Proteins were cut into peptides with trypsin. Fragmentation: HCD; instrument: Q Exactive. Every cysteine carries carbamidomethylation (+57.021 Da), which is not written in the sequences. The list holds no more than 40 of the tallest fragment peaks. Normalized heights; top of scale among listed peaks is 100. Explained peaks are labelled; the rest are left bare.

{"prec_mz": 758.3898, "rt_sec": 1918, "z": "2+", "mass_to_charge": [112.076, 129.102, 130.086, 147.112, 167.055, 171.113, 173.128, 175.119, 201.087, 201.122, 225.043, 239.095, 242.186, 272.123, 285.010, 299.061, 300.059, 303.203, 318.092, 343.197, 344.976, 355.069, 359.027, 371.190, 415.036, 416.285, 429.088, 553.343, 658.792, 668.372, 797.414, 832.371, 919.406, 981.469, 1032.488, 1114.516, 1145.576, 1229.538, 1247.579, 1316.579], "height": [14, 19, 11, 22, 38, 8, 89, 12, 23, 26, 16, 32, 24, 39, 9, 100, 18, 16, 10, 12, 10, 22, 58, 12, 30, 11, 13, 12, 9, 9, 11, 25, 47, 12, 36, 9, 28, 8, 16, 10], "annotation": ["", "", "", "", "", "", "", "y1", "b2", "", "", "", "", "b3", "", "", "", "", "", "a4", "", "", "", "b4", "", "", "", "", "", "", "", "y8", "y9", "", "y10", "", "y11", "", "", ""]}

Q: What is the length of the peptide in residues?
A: 15 amino acid residues.

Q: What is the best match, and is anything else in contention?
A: AEAVLLSGEEAEAAR (99%)

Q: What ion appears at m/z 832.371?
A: The peak at m/z 832.371 is assigned to y8, which represents the last 8 residues (GEEAEAAR), charge 1+.

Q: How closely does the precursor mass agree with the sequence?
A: A theoretical m/z of 758.3861 puts the error at +4.9 ppm.